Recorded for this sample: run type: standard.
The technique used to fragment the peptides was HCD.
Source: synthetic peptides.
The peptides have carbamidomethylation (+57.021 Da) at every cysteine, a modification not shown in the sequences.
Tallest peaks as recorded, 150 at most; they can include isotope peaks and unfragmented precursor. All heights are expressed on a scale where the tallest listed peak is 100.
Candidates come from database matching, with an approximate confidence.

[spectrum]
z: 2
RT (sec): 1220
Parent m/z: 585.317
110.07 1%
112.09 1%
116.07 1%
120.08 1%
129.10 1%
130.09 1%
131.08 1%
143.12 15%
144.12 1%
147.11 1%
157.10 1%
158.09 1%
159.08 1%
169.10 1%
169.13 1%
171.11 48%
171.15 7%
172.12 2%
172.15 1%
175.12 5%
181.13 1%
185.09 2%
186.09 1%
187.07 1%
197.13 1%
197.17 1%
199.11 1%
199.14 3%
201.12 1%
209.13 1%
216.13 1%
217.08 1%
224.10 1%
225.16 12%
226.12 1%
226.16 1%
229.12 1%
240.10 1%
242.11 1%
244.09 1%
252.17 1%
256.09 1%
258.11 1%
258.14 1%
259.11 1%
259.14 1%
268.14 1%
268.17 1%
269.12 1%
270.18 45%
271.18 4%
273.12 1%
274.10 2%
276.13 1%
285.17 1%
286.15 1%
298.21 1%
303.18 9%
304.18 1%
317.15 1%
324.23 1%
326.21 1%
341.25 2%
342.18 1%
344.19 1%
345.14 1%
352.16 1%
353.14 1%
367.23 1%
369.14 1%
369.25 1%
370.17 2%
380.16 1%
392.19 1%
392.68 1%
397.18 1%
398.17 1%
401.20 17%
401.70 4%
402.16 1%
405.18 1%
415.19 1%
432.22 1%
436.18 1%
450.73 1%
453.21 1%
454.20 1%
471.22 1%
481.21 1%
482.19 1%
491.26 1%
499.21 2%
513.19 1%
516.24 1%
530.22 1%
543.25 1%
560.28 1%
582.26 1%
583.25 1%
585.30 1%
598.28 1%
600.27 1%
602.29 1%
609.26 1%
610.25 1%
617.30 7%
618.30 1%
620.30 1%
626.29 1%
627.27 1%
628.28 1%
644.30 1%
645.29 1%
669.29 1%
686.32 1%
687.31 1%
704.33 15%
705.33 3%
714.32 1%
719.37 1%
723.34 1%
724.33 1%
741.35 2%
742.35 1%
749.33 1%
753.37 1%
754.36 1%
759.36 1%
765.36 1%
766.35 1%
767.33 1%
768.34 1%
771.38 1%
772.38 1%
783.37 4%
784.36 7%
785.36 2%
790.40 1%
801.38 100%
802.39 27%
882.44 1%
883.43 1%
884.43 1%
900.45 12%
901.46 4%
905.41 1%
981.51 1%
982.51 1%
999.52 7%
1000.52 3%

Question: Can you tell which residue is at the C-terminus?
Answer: Arginine (R).

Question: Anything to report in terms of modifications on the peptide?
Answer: The answer is no.

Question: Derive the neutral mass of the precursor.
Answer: It is 1168.619 Da, since (m/z − 1.00728) × 2 gives that value.

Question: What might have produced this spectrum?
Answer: AVVVPSGQEQR
Certainty: 99%

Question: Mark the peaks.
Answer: 175.12: y1 | 303.18: y2 | 432.22: y3 | 560.28: y4 | 617.30: y5 | 704.33: y6 | 801.38: y7 | 401.20: y7++ | 900.45: y8 | 450.73: y8++ | 999.52: y9 | 171.11: b2 | 270.18: b3 | 369.25: b4 | 158.09: y1-NH3 | 285.17: y2-H2O | 286.15: y2-NH3 | 415.19: y3-NH3 | 543.25: y4-NH3 | 600.27: y5-NH3 | 686.32: y6-H2O | 687.31: y6-NH3 | 783.37: y7-H2O | 784.36: y7-NH3 | 392.19: y7-H2O++ | 392.68: y7-NH3++ | 882.44: y8-H2O | 883.43: y8-NH3 | 981.51: y9-H2O | 491.26: y9-H2O++ | 252.17: b3-H2O | 143.12: a2 | 341.25: a4 | 157.10: internal-PS-CO | 169.13: internal-VP-CO | 171.15: internal-VV-CO | 185.09: internal-PS | 186.09: internal-GQ | 197.13: internal-VP | 199.14: internal-VV | 224.10: internal-PSG-H2O | 240.10: internal-QE-H2O | 242.11: internal-PSG | 258.11: internal-QE | 273.12: internal-SGQ | 298.21: internal-VVV | 370.17: internal-PSGQ | 402.16: internal-SGQE | 499.21: internal-PSGQE | 627.27: internal-PSGQEQ | 112.09: imm(R-NH3) | 144.12: a2 M+1 | 172.12: b2 M+1 | 172.15: internal-VV-CO M+1 | 271.18: b3 M+1 | 304.18: y2 M+1 | 401.70: y7++ M+1 | 618.30: y5 M+1 | 628.28: internal-PSGQEQ M+1 | 705.33: y6 M+1 | 785.36: y7-NH3 M+1 | 802.39: y7 M+1 | 901.46: y8 M+1 | 982.51: y9-H2O M+1 | 1000.52: y9 M+1

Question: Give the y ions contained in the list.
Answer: y1, y2, y3, y4, y5, y6, y7, y8 and y9.

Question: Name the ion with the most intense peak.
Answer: The ion at m/z 801.38 is y7, corresponding to the last 7 residues (PSGQEQR), charge 1+.

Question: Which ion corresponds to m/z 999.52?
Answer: m/z 999.52 corresponds to y9, i.e. the last 9 residues (VVPSGQEQR), charge 1+.